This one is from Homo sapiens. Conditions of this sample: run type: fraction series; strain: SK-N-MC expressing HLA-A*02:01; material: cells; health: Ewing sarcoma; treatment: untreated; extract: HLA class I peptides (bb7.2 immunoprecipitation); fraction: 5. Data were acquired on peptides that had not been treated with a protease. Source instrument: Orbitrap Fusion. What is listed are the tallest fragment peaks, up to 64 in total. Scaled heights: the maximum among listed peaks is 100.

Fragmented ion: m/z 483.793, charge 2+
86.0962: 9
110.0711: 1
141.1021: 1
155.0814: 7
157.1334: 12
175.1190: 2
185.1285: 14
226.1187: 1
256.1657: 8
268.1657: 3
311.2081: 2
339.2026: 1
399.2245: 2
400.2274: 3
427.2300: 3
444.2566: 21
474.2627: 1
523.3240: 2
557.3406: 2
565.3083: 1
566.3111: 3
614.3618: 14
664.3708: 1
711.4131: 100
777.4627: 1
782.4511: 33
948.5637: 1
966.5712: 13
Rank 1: ALAPGLPTAR (almost certain, 99%)
Mods: none
Chemical formula: C43H75N13O12
Calculated monoisotopic mass: 965.5658 Da
Backbone bonds with an ion: 6 of 9
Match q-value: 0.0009
Fragment annotation:
m/z 175.1190: y1
m/z 444.2566: y4
m/z 557.3406: y5
m/z 614.3618: y6
m/z 711.4131: y7
m/z 782.4511: y8
m/z 185.1285: b2
m/z 256.1657: b3
m/z 523.3240: b6
m/z 427.2300: y4-NH3
m/z 157.1334: a2
m/z 966.5712: prec
m/z 155.0814: internal-PG
m/z 226.1187: internal-APG
m/z 268.1657: internal-PGL
m/z 339.2026: internal-LAPG
m/z 86.0962: imm. L/I